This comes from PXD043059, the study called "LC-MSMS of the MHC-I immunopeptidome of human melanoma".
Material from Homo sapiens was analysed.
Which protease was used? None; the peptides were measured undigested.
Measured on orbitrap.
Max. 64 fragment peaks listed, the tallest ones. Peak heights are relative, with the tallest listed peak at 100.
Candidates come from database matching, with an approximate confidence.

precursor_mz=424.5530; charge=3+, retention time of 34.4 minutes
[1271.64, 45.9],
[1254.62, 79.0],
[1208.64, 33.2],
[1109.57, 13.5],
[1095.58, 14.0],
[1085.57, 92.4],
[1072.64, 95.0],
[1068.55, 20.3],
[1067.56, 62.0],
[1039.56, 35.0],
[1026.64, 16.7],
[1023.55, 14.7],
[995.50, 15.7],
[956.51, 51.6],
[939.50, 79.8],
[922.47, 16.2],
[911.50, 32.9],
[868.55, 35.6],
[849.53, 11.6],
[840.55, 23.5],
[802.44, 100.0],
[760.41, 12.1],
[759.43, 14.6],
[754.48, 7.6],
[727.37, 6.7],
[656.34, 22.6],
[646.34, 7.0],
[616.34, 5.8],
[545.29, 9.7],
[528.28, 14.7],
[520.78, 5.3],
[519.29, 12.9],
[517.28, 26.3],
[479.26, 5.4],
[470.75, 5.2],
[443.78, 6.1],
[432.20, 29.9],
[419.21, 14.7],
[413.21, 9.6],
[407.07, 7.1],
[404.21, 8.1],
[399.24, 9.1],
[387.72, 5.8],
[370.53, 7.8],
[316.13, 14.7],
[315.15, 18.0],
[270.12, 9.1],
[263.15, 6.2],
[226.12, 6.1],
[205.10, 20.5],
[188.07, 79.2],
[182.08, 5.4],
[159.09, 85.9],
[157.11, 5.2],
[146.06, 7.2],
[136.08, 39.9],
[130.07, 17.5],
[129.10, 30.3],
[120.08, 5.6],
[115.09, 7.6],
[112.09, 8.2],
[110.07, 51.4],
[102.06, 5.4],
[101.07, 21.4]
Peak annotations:
  205.10 y1 +W
  727.37 y5
  432.20 b4
  545.29 b5 +L
  646.34 b6 +T
  802.44 b7 +R
  939.50 b8 +H
  1067.56 b9 +Q
  315.15 y2-H2O
  316.13 y2-NH3
  922.47 b8-NH3
  404.21 a4
  911.50 a8
  1039.56 a9
  1271.64 precursor
  101.07 immonium Q
  110.07 immonium H
  112.09 immonium R-NH3
  159.09 immonium W
Match: RMSGLTRHQW
Estimated confidence: 0.99
Competing matches: n/a
Modifications: none | Elemental formula: C54H86N20O14S | Calculated monoisotopic mass: 1270.6353 Da | Explained intensity: 41% | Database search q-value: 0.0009 | Protein match: Zinc finger protein 460 (ZNF460, Q14592) | Taxon: Homo sapiens | Precursor neutral mass: 1270.637 Da